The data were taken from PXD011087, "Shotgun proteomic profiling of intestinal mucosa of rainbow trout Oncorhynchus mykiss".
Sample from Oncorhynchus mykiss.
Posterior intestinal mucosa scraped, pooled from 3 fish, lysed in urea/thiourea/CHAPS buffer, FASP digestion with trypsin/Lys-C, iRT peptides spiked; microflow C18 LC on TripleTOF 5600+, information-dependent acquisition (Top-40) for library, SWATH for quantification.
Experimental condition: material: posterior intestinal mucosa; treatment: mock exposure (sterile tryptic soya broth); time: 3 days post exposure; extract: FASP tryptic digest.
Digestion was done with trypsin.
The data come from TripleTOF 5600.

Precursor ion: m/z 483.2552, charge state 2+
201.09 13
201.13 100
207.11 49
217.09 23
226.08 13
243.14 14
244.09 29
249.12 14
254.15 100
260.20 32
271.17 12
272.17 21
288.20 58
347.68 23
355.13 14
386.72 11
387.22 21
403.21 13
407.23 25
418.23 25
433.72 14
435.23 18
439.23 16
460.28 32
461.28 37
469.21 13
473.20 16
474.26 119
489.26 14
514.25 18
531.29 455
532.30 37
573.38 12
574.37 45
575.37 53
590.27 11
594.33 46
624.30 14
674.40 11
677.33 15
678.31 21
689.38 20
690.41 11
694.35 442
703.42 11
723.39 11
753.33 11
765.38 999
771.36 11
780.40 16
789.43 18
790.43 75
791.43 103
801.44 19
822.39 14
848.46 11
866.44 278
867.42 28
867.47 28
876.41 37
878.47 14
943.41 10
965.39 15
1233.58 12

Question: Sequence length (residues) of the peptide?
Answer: It has 9 residues.

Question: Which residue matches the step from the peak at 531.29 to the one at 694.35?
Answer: They sit 163.06 apart, and that matches tyrosine (Y) (residue mass 163.06).

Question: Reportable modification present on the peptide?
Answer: No.

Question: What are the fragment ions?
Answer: y2 (288.20), y4 (474.26), y5 (531.29), y6 (694.35), y6 2+ (347.68), y7 (765.38), y8 (866.44), y8 2+ (433.72), b2 (201.13), b3 (272.17), b4 (435.23), b7 (678.31), y2-NH3 (271.17), y5-NH3 (514.25), y6-NH3 (677.33), b3-H2O (254.15), internal GGE-H2O (226.08), internal GGE (244.09)

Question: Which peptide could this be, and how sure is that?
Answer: VTAYGGELR
Est. probability: 99%

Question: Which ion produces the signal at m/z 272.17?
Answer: The ion b3 accounts for m/z 272.17: the first 3 residues (VTA), charge 1+.

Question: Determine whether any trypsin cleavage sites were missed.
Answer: No missed cleavages.